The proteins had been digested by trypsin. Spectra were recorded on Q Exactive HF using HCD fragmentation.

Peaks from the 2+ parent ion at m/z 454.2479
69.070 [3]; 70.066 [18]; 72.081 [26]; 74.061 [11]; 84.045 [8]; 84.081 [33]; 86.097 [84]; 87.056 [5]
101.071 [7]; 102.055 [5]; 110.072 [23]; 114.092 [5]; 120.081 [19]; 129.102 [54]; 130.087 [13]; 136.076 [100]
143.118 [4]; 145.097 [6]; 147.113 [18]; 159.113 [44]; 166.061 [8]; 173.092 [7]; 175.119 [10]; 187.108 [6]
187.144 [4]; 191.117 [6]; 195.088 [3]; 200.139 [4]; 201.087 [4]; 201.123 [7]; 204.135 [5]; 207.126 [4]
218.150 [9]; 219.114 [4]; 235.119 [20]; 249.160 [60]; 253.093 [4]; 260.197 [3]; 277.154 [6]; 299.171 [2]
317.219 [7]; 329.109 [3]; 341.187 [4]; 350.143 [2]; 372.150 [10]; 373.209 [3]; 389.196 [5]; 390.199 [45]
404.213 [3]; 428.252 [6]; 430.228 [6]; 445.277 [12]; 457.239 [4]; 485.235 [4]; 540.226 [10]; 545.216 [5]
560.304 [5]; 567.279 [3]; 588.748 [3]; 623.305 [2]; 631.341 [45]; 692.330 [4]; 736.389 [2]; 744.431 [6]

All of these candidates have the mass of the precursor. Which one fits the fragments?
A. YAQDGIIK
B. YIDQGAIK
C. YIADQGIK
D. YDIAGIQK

The answer is C. The matched b and y ions number 3 for A, 5 for B, 8 for C and 3 for D.

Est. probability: 99%
Fragment annotation:
84.045	Q-NH3 immonium
84.081	K-NH3 immonium
86.097	L/I immonium
101.071	Q immonium
129.102	y1-H2O
130.087	y1-NH3
136.076	Y immonium
147.113	y1
249.160	a2
260.197	y2
277.154	b2
299.171	internal QGI
317.219	y3
372.150	internal ADQG
428.252	y4-NH3
445.277	y4
560.304	y5
631.341	y6
744.431	y7